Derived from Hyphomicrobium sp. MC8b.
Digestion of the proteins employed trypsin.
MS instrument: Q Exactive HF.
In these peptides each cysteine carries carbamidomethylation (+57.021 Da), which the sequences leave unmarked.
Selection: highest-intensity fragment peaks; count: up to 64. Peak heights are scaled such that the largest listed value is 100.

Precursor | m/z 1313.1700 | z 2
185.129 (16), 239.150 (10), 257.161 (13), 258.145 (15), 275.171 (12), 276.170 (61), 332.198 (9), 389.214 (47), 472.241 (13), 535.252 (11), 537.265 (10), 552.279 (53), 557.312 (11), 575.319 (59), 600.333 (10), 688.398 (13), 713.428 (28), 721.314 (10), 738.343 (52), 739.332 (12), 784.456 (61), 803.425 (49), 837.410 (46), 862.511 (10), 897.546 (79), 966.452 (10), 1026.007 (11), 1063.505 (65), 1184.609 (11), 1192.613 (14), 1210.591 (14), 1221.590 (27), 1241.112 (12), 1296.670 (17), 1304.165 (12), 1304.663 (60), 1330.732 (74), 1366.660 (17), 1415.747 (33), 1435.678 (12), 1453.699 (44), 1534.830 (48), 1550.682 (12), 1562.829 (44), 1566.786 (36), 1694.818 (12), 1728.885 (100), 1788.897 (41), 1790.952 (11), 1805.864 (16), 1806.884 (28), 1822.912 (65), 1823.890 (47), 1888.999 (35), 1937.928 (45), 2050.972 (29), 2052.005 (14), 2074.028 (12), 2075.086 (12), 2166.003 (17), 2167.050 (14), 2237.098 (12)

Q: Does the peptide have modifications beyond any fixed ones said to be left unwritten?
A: No, nothing to report.

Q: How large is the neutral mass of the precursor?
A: Taking the proton mass 1.00728 off the m/z and then multiplying by 2 gives 2624.325 Da.

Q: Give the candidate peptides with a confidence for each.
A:
1. AIFKDIDQQLSRFPEVGEYNQK: 0.99

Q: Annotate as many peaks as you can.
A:
- 185.129: b(2)
- 257.161: y(2)-H2O
- 258.145: y(2)-NH3
- 275.171: y(2)
- 276.170: internal-FK
- 332.198: b(3)
- 389.214: y(3)
- 472.241: internal-KDID
- 535.252: y(4)-NH3
- 552.279: y(4)
- 557.312: b(5)-H2O
- 575.319: b(5)
- 688.398: b(6)
- 721.314: y(6)-NH3
- 738.343: y(6)
- 803.425: b(7)
- 837.410: y(7)
- 966.452: y(8)
- 1026.007: y(17)++
- 1063.505: y(9)
- 1210.591: y(10)
- 1304.165: parent-H2O++
- 1304.663: parent-NH3++
- 1366.660: y(11)
- 1415.747: b(12)
- 1435.678: y(12)-H2O
- 1453.699: y(12)
- 1534.830: a(13)
- 1562.829: b(13)
- 1566.786: y(13)
- 1694.818: y(14)
- 1788.897: b(15)
- 1805.864: y(15)-NH3
- 1822.912: y(15)
- 1937.928: y(16)
- 2074.028: b(18)
- 2166.003: y(18)
- 2237.098: b(19)

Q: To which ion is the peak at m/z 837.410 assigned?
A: The peak at m/z 837.410 comes from y(7), that is, the last 7 residues (VGEYNQK), charge 1+.

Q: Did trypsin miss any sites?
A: Count: 2. Location: after K4 and R12.